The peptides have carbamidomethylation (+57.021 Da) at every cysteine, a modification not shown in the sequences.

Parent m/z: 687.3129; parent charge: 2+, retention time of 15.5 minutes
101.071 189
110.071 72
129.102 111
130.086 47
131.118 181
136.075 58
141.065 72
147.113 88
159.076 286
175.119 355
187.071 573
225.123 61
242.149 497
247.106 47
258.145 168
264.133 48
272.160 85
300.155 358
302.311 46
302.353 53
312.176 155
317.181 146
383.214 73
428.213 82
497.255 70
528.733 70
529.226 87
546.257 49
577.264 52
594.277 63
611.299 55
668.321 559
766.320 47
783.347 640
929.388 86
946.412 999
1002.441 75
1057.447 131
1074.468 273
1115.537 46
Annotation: 101.071 -> immonium Q; 110.071 -> immonium H; 136.075 -> immonium Y; 159.076 -> a2; 175.119 -> y1; 187.071 -> b2; 242.149 -> int. LQ; 272.160 -> a3; 300.155 -> b3; 312.176 -> y2; 383.214 -> y3; 428.213 -> b4; 497.255 -> y4; 528.733 -> y9-H2O++; 529.226 -> y9-NH3++; 594.277 -> y10++; 611.299 -> y5; 668.321 -> y6; 766.320 -> y7-NH3; 783.347 -> y7; 929.388 -> y8-NH3; 946.412 -> y8; 1057.447 -> y9-NH3; 1074.468 -> y9
Possible sequences:
  GELQYDGNNAHR (99%)
Elemental formula: C56H84N20O21
Share of listed intensity explained: 82%
Backbone bonds with an ion: 10 of 11
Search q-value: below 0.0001
From protein: LSU ribosomal protein L10AE (QR46_4208, A0A132NP80)
Protein's organism: Giardia duodenalis
Measured neutral mass: 1372.611 Da
Residues the ladder does not order: G1-E2

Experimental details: The material is from Giardia duodenalis assemblage B. Recorded for this sample: strain: WBC6; material: trophozoites; genotype: wild type (untransfected); medium: modified TYI-S-33. The proteins underwent trypsin digestion. Run on Q Exactive HF, fragmented with HCD.